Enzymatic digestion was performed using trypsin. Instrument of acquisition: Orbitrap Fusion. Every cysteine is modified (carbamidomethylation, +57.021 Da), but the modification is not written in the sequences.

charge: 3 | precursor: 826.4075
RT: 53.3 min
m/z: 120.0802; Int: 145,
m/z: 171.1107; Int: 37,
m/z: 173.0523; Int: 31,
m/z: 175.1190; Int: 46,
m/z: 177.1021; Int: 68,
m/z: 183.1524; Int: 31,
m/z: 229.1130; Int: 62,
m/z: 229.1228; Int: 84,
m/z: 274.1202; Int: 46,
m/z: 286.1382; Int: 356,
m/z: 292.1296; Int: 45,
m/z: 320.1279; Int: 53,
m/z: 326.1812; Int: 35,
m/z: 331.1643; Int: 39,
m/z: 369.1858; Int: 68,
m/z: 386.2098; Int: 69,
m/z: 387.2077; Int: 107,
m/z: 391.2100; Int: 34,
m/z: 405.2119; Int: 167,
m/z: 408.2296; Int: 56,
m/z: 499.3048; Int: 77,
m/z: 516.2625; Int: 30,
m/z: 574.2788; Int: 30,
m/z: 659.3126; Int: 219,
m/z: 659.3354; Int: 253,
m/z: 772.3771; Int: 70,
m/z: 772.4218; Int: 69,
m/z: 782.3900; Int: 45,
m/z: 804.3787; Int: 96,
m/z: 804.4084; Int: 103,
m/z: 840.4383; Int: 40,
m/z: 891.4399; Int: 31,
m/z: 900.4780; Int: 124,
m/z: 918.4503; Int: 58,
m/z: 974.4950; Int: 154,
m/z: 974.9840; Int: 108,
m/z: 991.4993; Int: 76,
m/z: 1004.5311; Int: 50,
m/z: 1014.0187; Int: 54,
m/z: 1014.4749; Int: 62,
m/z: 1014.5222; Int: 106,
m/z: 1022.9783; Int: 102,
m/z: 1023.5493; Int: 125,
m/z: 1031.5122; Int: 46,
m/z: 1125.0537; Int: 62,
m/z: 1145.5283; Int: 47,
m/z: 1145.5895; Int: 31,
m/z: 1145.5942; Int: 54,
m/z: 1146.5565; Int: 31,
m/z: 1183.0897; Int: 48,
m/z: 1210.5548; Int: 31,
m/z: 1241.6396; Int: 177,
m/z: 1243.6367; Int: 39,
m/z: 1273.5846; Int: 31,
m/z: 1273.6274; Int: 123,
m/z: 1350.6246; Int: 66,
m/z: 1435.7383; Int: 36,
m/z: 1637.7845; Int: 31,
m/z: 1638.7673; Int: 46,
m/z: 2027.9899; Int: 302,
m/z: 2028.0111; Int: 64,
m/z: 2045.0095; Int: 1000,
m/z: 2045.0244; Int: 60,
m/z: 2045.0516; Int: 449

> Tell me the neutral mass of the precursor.
2476.201 Da; that is (m/z − 1.00728) times 3.

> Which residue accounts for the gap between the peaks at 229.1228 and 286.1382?
The distance between the peaks is 57.0154, which fits the residue mass of glycine (G), 57.0215.

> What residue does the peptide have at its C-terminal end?
Arginine (R)

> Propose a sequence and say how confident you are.
LDGFPPGRPSPDNLNQICLPNR
Est. probability: 99%
Also possible: none

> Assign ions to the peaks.
y1 at 175.1190; y3 at 386.2098; y4 at 499.3048; y5 at 659.3354; y6 at 772.4218; y7 at 900.4780; y8 at 1014.5222; y10 at 1241.6396; y14 at 1637.7845; y17^2+ at 974.4950; y18 at 2045.0244; y20^2+ at 1125.0537; b2 at 229.1228; b3 at 286.1382; b8 at 840.4383; b13 at 1350.6246; y3-17 at 369.1858; y12-18 at 1435.7383; y18-17 at 2028.0111; y18-18^2+ at 1014.0187; ICL internal at 387.2077; immonium F at 120.0802

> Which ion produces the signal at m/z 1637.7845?
What appears at m/z 1637.7845 is y14, namely the last 14 residues (PSPDNLNQICLPNR), charge 1+.

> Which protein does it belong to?
Extracellular matrix protein 1 (CK820_G0046953, A0A2J8JJ71, Pan troglodytes), residues 191 to 212; the same sequence is also encoded elsewhere (other genes: 1).

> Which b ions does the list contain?
b2, b3, b8 and b13.

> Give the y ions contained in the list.
y1, y3, y4, y5, y6, y7, y8, y10, y14, y17, y18 and y20.